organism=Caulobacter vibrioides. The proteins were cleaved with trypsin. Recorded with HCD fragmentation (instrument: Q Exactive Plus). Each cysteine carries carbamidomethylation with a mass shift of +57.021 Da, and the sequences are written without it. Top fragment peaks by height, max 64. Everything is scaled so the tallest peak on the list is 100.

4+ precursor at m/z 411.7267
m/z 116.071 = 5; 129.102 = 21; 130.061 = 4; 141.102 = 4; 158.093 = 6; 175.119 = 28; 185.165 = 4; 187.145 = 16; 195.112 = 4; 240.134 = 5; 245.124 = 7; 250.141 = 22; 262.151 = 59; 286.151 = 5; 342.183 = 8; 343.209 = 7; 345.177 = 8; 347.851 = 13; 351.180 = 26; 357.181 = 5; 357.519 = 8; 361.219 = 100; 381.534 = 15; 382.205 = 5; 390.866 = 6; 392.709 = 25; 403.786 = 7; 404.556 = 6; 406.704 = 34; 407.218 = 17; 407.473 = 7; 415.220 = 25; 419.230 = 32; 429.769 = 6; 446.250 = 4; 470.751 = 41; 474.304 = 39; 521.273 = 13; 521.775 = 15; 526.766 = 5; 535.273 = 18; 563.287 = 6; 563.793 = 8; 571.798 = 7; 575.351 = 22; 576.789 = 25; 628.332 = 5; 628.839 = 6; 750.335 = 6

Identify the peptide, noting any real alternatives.
REGRPSEKETLVSR (confident)

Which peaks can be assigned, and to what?
y1-NH3+ 158.093
y1+ 175.119
y2-NH3+ 245.124
b4++ 250.141
y2+ 262.151
b2+ 286.151
b6++ 342.183
y3-H2O+ 343.209
internal SEK 345.177
b9+++ 357.181
y3+ 361.219
b10+++ 390.866
b7++ 406.704
precursor-NH3++++ 407.473
b8++ 470.751
y4+ 474.304
b9++ 535.273
y5+ 575.351
b10-H2O++ 576.789

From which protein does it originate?
Polyribonucleotide nucleotidyltransferase (pnp, B8GWZ0), residues 80 to 93.